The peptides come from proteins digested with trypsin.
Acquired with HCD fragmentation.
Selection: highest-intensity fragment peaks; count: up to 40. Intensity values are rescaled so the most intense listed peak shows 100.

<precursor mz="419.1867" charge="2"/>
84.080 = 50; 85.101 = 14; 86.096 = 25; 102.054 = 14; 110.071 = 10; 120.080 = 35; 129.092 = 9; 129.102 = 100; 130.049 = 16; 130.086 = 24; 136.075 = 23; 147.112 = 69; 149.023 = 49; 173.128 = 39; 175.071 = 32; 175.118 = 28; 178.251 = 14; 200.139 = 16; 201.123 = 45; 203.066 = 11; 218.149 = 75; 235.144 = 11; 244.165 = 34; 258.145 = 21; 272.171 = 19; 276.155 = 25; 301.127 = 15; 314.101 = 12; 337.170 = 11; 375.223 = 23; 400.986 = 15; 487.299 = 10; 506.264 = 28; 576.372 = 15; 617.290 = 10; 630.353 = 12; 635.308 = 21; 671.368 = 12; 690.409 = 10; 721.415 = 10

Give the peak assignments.
147.112: y1; 276.155: y2; 375.223: y3; 506.264: y4; 635.308: y5; 203.066: b2; 129.102: y1-H2O; 130.086: y1-NH3; 258.145: y2-H2O; 617.290: y5-H2O; 314.101: b3-H2O; 175.071: a2; 84.080: imm(K-NH3); 102.054: imm(E)

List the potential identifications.
DSEMVEK
Confidence: confident

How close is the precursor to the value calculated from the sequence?
Theoretical m/z = 419.1866, thus error = +0.3 ppm.

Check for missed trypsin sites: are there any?
None present.

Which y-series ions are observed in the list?
y1, y2, y3, y4 and y5.

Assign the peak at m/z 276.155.
m/z 276.155 = y2; the last 2 residues (EK), charge 1+.